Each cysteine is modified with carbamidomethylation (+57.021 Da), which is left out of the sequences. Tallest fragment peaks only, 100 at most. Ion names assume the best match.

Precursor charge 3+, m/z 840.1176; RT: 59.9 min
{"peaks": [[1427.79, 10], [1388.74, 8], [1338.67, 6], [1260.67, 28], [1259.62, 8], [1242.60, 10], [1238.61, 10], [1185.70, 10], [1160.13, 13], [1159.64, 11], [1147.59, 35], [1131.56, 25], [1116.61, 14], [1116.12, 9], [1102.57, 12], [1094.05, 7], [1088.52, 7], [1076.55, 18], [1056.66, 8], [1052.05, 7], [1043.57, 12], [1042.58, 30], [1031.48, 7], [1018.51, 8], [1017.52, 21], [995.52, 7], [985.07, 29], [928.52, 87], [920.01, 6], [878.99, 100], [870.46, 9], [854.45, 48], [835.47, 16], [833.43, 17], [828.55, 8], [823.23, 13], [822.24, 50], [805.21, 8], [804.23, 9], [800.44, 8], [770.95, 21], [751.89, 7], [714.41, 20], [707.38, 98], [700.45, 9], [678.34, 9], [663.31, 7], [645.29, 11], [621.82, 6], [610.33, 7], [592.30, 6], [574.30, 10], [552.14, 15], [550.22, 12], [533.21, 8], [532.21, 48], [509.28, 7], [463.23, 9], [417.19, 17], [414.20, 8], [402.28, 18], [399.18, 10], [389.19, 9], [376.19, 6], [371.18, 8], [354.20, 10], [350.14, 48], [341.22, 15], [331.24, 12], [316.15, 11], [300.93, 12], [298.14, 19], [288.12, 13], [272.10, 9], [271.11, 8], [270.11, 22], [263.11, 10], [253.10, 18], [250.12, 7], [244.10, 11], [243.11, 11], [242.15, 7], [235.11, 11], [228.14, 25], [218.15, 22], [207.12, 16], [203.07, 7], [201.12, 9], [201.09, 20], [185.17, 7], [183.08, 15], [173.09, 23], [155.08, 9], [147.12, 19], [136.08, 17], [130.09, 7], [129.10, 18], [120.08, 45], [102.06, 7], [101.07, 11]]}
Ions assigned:
- 147.12: y1 +K
- 218.15: y2 +A
- 331.24: y3 +L
- 402.28: y4 +A
- 700.45: y7 +NAI
- 828.55: y8 +K
- 1056.66: y10 +EV
- 1185.70: y11 +E
- 1427.79: y13 +NQ
- 714.41: y13++
- 770.95: y14++ +I
- 835.47: y15++ +E
- 878.99: y16++ +S
- 928.52: y17++ +V
- 985.07: y18++ +I
- 1042.58: y19++ +D
- 1116.12: y20++ +F
- 1159.64: y21++ +S
- 201.09: b2 +EA
- 288.12: b3 +S
- 550.22: b5 +FD
- 663.31: b6 +I
- 129.10: y1-H2O
- 130.09: y1-NH3
- 201.12: y2-NH3
- 920.01: y17-NH3++
- 183.08: b2-H2O
- 270.11: b3-H2O
- 417.19: b4-H2O
- 532.21: b5-H2O
- 645.29: b6-H2O
- 102.06: a1
- 173.09: a2
- 298.14: int(VSE-H2O)
- 316.15: int(VSE)
- 350.14: int(SFD)
- 376.19: int(FDI)
- 463.23: int(SFDI)
- 101.07: immonium Q
- 120.08: immonium F
- 1116.61: y20++ M+1
Shortlist:
  EASFDIVSEINQEEVKNAIALAK (high)
Modified residues: none
Elemental formula: C110H180N28O39
Calculated monoisotopic mass: 2517.2962 Da
Explained intensity: 50%
Backbone bonds with an ion: 17 of 22
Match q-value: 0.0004
Measured neutral mass: 2517.331 Da
Order not shown by the fragments: E1-A2, N11-Q12, E14-V15, N17-I19

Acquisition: The sample: material: bacterial cells; medium: meat simulation medium; time: exponential growth phase. For digestion, trypsin was used. The instrument was Q Exactive HF-X, and the fragmentation method was HCD.